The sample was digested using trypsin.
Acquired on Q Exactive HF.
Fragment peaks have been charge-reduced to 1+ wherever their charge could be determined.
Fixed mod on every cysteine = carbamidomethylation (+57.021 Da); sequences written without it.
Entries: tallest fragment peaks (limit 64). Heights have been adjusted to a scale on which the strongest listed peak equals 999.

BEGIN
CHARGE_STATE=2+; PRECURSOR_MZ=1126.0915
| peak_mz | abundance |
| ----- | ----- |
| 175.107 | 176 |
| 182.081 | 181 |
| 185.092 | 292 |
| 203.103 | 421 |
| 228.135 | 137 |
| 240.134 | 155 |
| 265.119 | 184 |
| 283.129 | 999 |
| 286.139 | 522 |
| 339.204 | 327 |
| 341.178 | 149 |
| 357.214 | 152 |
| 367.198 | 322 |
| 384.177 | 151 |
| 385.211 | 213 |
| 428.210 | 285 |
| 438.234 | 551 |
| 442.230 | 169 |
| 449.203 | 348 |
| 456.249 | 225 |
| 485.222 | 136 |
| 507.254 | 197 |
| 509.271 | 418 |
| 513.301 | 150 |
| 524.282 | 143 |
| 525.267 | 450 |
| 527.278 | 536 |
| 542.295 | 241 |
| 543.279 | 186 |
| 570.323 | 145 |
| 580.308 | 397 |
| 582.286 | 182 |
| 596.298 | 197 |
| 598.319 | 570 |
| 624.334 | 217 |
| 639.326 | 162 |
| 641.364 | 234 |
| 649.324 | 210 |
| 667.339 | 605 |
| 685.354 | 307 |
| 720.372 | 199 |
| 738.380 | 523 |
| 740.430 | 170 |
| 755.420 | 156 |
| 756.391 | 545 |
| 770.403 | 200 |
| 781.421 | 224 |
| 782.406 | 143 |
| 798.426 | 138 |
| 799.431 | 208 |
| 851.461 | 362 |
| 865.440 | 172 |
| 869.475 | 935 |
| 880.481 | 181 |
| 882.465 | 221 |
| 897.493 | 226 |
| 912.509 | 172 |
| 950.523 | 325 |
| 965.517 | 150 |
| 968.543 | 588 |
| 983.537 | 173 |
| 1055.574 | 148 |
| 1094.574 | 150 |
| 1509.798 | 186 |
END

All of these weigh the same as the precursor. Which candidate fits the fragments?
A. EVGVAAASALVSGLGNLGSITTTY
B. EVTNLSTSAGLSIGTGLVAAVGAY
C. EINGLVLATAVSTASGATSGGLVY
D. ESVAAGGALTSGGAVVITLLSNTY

Answer: A
b and y ions with a match: 14 for A, 1 for B, 2 for C and 3 for D.

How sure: 90%
Competing matches: EVGVAAASALVSGLGNLGISTTTY, 10%
Fragment annotation, assuming the first:
m/z 182.08: y(1)
m/z 283.13: y(2)
m/z 384.18: y(3)
m/z 485.22: y(4)
m/z 286.14: b(3)
m/z 385.21: b(4)
m/z 456.25: b(5)
m/z 527.28: b(6)
m/z 598.32: b(7)
m/z 685.35: b(8)
m/z 756.39: b(9)
m/z 869.48: b(10)
m/z 968.54: b(11)
m/z 1055.57: b(12)
m/z 265.12: y(2)-H2O
m/z 367.20: b(4)-H2O
m/z 438.23: b(5)-H2O
m/z 509.27: b(6)-H2O
m/z 580.31: b(7)-H2O
m/z 667.34: b(8)-H2O
m/z 738.38: b(9)-H2O
m/z 851.46: b(10)-H2O
m/z 950.52: b(11)-H2O
m/z 1094.57: b(13)-H2O
m/z 357.21: a(4)
m/z 570.32: a(7)
m/z 175.11: int. TT-CO
m/z 185.09: int. TT-H2O
m/z 203.10: int. TT
m/z 228.14: int. NL